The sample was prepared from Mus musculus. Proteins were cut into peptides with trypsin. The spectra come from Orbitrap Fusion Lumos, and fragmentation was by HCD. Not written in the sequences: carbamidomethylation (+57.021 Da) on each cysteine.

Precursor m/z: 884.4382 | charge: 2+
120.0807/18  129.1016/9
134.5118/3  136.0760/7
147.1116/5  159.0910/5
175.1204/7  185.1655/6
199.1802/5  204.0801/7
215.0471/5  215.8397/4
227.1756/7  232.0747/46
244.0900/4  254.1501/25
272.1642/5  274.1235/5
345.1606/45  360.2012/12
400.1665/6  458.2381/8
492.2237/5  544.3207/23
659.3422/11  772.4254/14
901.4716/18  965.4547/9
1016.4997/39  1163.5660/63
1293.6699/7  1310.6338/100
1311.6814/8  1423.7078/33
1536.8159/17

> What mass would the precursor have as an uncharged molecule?
1766.862 Da; that is (m/z − 1.00728) times 2.

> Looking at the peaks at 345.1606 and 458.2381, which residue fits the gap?
The observed gap, 113.0775, agrees with the residue mass of leucine or isoleucine (L/I), 113.0841.

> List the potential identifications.
ACLIFFDEIDAIGGAR, confident, 99%

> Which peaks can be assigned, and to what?
120.0807 → Imm-F
175.1204 → y1
199.1802 → internal LI-CO
204.0801 → a2
227.1756 → internal LI
232.0747 → b2
274.1235 → internal CL
345.1606 → b3
360.2012 → y4
458.2381 → b4
544.3207 → y6
659.3422 → y7
772.4254 → y8
901.4716 → y9
1016.4997 → y10
1163.5660 → y11
1310.6338 → y12
1423.7078 → y13
1536.8159 → y14

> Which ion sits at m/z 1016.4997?
You are looking at y10 at m/z 1016.4997, which corresponds to the last 10 residues (DEIDAIGGAR), charge 1+.

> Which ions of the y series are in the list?
y1, y4, y6, y7, y8, y9, y10, y11, y12, y13 and y14.

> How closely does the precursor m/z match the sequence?
We calculate m/z 884.4404, so the error is -2.4 ppm.